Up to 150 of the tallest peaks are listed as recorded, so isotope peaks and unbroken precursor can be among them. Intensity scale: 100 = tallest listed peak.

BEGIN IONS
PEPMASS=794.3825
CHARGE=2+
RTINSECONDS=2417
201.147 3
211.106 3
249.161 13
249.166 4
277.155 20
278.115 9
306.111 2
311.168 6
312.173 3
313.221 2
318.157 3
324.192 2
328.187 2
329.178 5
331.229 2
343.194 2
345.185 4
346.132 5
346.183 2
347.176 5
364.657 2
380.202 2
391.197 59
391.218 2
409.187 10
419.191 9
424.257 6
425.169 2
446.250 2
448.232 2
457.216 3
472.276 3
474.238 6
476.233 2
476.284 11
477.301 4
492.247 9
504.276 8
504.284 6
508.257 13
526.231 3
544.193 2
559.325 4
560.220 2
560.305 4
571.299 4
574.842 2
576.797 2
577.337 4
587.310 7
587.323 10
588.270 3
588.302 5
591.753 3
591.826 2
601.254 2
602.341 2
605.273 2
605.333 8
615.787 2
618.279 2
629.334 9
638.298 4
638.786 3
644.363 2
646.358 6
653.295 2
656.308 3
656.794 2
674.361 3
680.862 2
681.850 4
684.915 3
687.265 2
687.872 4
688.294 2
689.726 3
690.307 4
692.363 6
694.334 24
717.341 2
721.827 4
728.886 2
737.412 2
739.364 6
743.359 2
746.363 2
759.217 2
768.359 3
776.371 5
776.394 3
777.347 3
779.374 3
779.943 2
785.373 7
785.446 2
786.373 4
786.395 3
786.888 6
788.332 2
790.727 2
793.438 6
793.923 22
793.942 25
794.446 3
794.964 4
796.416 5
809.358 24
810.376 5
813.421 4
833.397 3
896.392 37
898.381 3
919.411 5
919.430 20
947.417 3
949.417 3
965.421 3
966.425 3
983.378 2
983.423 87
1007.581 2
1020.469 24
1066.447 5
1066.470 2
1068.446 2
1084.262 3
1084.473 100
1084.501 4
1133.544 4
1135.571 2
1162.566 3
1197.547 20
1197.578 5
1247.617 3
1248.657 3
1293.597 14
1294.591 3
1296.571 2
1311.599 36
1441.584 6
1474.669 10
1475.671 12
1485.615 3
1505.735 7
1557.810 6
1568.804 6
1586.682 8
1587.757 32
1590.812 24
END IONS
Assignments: a(2) = 249.161; b(2) = 277.155; internal-YN = 278.115; b(3) = 391.197; y(3) = 409.187; a(4) = 476.284; internal-YNLT = 492.247; b(4) = 504.284; y(4) = 508.257; a(5) = 577.337; b(5)-H2O = 587.323; b(5)-NH3 = 588.302; b(5) = 605.333; y(11)^2 = 656.308; b(6)-H2O = 674.361; b(6) = 692.363; y(5) = 694.334; prec-H2O^2 = 785.373; y(6) = 809.358; y(7) = 896.392; y(8)-CH4SO = 919.430; y(8)-H2O = 965.421; y(8) = 983.423; y(9)-CH4SO = 1020.469; y(9)-H2O = 1066.447; y(9) = 1084.473; y(10) = 1197.547; y(11)-H2O = 1293.597; y(11)-H2O isotope = 1294.591; y(11) = 1311.599; y(12) = 1474.669; y(12) isotope = 1475.671; prec = 1587.757
Proposed peptide: IYNLTSSDWVM[Oxidation]SR
Posterior probability: 0.99
Calculated monoisotopic mass: 1586.7399 Da; Precursor mass error: +6.6 ppm; Intensity explained: 58%; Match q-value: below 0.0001; Protein match: Carbonic anhydrase (D1631_01990, A0A3M7LFR2); Location: 207-219; Organism: Chryseobacterium nematophagum; Measured neutral mass: 1586.750 Da; Stretches of unproven order: M11-R13

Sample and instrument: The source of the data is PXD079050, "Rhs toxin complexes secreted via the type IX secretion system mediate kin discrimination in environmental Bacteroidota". The specimen is from Chryseobacterium nematophagum. Experimental condition: material: culture supernatant (secreted proteins); time: overnight culture; extract: TCA precipitation. The proteins had been digested by trypsin. Instrument: timsTOF HT.